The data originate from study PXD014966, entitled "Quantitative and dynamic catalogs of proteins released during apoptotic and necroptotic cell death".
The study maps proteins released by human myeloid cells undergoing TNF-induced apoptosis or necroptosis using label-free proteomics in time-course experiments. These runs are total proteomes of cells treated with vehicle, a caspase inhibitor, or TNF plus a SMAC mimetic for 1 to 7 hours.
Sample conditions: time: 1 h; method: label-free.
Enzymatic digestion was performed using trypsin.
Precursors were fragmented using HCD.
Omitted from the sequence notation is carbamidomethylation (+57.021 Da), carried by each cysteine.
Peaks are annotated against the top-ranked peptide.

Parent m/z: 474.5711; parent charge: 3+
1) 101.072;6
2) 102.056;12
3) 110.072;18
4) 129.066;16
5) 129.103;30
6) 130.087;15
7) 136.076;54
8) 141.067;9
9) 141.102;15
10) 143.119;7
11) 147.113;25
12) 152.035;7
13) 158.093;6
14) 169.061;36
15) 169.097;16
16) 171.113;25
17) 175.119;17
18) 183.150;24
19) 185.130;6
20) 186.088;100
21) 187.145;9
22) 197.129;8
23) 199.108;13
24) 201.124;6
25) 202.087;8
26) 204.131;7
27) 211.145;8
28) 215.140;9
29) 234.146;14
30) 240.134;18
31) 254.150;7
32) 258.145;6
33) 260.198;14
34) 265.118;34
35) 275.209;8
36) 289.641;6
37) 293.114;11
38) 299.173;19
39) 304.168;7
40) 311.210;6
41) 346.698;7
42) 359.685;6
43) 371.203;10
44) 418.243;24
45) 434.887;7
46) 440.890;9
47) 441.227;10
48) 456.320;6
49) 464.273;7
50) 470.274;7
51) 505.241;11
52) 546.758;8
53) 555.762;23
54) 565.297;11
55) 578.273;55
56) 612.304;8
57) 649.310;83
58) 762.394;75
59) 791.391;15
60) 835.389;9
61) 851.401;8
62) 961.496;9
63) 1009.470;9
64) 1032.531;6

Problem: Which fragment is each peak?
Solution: 147.113 [y1], 234.146 [y2], 371.203 [y3], 470.274 [y4], 304.168 [y5 2+], 851.401 [y7], 1009.470 [y9], 505.241 [y9 2+], 555.762 [y10 2+], 612.304 [y11 2+], 440.890 [y12 3+], 199.108 [b2], 129.103 [y1-H2O], 130.087 [y1-NH3], 359.685 [y6-H2O 2+], 546.758 [y10-H2O 2+], 171.113 [a2], 102.056 [imm E], 110.072 [imm H], 441.227 [y12 3+ isotope]

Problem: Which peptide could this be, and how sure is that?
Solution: TPLTSADEHVHSK
Confidence: very high, 99%